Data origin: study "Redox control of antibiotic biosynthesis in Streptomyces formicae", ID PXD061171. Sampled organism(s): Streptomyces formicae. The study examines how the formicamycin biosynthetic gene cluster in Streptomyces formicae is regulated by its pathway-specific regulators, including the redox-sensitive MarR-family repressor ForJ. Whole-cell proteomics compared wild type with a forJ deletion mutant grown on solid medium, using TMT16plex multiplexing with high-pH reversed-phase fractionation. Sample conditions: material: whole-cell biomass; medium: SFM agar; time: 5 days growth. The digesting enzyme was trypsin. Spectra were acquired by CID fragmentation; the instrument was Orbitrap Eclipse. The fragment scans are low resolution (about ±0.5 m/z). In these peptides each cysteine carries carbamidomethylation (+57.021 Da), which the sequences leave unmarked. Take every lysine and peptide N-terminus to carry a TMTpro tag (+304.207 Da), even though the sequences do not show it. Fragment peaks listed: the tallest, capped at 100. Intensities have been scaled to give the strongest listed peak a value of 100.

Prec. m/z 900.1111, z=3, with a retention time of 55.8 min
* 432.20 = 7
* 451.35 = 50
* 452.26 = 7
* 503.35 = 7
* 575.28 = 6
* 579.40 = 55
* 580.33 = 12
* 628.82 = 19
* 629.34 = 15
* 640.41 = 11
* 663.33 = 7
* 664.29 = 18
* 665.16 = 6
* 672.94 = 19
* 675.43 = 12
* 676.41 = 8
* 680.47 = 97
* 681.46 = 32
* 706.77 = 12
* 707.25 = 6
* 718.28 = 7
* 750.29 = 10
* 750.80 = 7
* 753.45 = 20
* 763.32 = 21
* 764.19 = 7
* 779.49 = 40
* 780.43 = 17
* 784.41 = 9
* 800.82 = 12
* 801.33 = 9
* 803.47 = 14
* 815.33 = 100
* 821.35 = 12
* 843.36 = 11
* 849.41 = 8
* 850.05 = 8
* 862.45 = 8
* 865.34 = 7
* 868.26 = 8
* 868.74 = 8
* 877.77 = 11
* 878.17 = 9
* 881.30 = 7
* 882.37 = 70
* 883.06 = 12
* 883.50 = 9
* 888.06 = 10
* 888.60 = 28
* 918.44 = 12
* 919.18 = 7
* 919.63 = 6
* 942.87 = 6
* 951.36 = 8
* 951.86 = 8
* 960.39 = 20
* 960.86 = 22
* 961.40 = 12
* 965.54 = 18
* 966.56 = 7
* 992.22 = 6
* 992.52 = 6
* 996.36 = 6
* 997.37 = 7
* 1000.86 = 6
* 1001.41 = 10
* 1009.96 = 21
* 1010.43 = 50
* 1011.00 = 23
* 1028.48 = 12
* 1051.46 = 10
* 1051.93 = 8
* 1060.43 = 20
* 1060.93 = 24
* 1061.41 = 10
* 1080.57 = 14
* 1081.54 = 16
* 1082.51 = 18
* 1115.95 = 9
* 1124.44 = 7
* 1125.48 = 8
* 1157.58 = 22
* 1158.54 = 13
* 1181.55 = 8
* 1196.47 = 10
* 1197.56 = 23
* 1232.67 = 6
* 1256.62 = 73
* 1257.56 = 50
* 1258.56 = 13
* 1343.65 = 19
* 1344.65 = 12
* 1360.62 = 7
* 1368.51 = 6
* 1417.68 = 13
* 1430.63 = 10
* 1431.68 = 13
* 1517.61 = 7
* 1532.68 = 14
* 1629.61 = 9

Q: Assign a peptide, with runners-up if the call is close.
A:
1. AASSYDEEVSSSTDGEVTQK - 0.99

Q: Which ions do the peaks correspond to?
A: {"y1": 451.35, "y2": 579.40, "y3": 680.47, "y4": 779.49, "y6": 965.54, "y7": 1080.57, "y8": 1181.55, "b5": 784.41, "b7": 1028.48, "b8": 1157.58, "b9": 1256.62, "b10": 1343.65, "b11": 1430.63, "b12": 1517.61, "b16^2+": 960.39, "b17^2+": 1009.96, "b18^2+": 1060.43, "b19^2+": 1124.44, "b18-18^2+": 1051.46, "y1 isotope": 452.26, "y2 isotope": 580.33, "y3 isotope": 681.46, "y4 isotope": 780.43, "y6 isotope": 966.56, "b8 isotope": 1158.54, "b9 isotope": 1257.56, "b10 isotope": 1344.65}

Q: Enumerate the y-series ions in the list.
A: y1, y2, y3, y4, y6, y7 and y8.

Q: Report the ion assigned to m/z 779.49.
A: The peak at m/z 779.49 is the ion y4, which here means the last 4 residues (VTQK), charge 1+.

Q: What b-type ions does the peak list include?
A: b5, b7, b8, b9, b10, b11, b12, b16, b17, b18 and b19.

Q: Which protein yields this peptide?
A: N-Acetyl-D-glucosamine ABC transport system, sugar-binding protein (KY5_5558c, A0A291QGC8), residues 434 to 453.